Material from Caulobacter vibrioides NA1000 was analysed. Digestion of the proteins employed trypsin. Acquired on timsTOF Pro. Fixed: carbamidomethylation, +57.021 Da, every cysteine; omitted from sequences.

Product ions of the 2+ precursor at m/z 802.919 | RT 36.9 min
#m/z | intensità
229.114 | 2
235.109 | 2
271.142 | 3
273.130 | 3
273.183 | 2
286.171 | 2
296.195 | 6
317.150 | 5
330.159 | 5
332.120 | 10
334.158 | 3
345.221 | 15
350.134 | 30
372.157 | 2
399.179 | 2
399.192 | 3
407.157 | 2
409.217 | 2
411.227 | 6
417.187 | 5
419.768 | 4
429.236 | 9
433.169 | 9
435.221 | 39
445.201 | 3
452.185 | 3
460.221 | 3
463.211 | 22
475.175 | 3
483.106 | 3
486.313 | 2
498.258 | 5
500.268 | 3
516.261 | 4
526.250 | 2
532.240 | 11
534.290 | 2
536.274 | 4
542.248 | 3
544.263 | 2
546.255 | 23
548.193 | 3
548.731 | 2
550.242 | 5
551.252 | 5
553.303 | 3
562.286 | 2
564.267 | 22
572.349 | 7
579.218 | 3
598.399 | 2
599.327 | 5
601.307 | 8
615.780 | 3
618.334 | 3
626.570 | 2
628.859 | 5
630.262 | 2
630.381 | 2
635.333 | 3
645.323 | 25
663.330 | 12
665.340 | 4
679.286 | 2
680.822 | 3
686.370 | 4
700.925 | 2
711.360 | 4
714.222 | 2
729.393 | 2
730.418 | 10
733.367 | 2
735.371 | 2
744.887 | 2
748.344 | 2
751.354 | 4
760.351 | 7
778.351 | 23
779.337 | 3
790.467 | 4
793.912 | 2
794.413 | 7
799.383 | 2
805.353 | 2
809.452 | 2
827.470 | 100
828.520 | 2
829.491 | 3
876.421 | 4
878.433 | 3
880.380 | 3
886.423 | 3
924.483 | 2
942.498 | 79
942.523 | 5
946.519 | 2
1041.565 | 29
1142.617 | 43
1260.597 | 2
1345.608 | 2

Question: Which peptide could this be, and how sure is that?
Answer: FSDITVDPGTGAVGLR (confidence 0.99)

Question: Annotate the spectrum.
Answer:
827.470,y9
942.498,y10
1142.617,y12
435.221,a4
350.134,b3
1041.565,y11
645.323,b6-H2O
546.255,b5-H2O
778.351,b7
463.211,b4
564.267,b5
345.221,y3
663.330,b6
332.120,b3-H2O
730.418,y8
429.236,int DITV
572.349,y6
794.413,prec-NH3(2+)
760.351,b7-H2O
445.201,b4-H2O
793.912,prec-H2O(2+)
729.393,y15(2+)
1260.597,b13
809.452,y9-H2O
235.109,b2
924.483,y10-H2O